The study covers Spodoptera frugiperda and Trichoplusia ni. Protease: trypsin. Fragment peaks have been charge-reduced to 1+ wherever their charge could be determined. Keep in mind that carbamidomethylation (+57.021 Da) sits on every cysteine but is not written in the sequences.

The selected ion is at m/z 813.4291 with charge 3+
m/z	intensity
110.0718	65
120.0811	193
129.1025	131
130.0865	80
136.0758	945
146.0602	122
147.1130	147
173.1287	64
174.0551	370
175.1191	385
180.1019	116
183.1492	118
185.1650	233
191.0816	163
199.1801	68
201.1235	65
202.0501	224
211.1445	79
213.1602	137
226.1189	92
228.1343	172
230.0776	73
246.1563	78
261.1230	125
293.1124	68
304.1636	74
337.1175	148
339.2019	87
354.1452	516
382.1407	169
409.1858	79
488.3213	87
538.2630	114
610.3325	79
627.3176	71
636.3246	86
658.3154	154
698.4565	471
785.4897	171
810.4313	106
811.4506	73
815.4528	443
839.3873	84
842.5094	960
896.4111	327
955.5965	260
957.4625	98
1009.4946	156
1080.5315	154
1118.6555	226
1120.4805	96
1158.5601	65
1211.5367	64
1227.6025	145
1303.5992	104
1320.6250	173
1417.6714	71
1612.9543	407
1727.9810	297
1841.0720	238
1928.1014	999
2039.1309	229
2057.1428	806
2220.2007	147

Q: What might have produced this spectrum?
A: W[+31.9898]YESIDRPIQYLGSPLLTVR (fairly high, 90%)

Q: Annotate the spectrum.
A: y1 = 175.1191 | y4 = 488.3213 | y6 = 698.4565 | y7 = 785.4897 | y8 = 842.5094 | y9 = 955.5965 | y10 = 1118.6555 | y14 = 1612.9543 | y15 = 1727.9810 | y16 = 1841.0720 | y17 = 1928.1014 | y18 = 2057.1428 | y19 = 2220.2007 | b2 = 382.1407 | b10 = 1320.6250 | y18-H2O = 2039.1309 | b10-NH3 = 1303.5992 | a1 = 191.0816 | a2 = 354.1452 | int(SI-CO) = 173.1287 | int(PI-CO) = 183.1492 | int(SI) = 201.1235 | int(PI) = 211.1445 | int(YE) = 293.1124 | int(PIQ) = 339.2019 | Y immonium = 136.0758

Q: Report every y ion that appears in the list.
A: y1, y4, y6, y7, y8, y9, y10, y14, y15, y16, y17, y18 and y19.

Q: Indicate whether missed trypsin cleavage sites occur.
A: It has none.

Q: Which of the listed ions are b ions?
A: b2 and b10.